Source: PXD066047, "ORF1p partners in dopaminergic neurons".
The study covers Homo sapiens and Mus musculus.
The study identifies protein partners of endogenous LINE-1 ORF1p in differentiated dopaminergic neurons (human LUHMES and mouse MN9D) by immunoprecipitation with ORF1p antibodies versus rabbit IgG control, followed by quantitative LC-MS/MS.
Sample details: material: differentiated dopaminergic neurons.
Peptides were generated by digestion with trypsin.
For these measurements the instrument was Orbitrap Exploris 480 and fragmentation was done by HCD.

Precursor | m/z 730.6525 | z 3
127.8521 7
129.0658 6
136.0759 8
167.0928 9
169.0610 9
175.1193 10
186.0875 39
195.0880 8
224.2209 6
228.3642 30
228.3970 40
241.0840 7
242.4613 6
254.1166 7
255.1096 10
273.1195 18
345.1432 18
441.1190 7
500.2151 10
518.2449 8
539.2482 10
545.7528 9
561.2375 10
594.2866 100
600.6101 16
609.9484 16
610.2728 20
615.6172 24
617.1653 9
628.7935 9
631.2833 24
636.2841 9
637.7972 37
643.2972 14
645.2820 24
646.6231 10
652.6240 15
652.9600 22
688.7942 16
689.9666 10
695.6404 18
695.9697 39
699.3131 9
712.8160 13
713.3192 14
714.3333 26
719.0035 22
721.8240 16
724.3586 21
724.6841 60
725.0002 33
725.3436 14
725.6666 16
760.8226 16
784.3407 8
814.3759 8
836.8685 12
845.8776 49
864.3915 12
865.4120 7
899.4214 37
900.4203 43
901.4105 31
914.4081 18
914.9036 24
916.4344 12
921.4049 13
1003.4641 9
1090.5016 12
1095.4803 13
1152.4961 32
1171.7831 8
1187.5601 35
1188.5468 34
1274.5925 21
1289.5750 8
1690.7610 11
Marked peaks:
y4	500.2151
y8	814.3759
y9 +S	901.4105
b8	864.3915
b11 +SGS	1095.4803
b12 +G	1152.4961
b13 +H	1289.5750
b13 2+	645.2820
b14 2+ +S	688.7942
b16 2+ +SG	760.8226
b18 +LG	1690.7610
b18 2+	845.8776
b19 2+ +H	914.4081
y3-H2O	345.1432
y11-H2O 2+	539.2482
b13-H2O 2+	636.2841
b18-H2O 2+	836.8685
imm Y	136.0759
b19 2+ isotope	914.9036
Possible peptides:
- SSSRGPYESGSGHSSGLGHQES, probability 90%
Mods: none; Formula: C87H132N30O37; Calculated mass: 2188.9370 Da; Explained intensity: 23%; Cleavages seen: 8 of 21; From protein: Hornerin (HRNR, Q86YZ3); Protein positions: 568-589; Residues whose order the peaks leave open: S1-E8, S9-S11, S15-G16, L17-G18, Q20-S22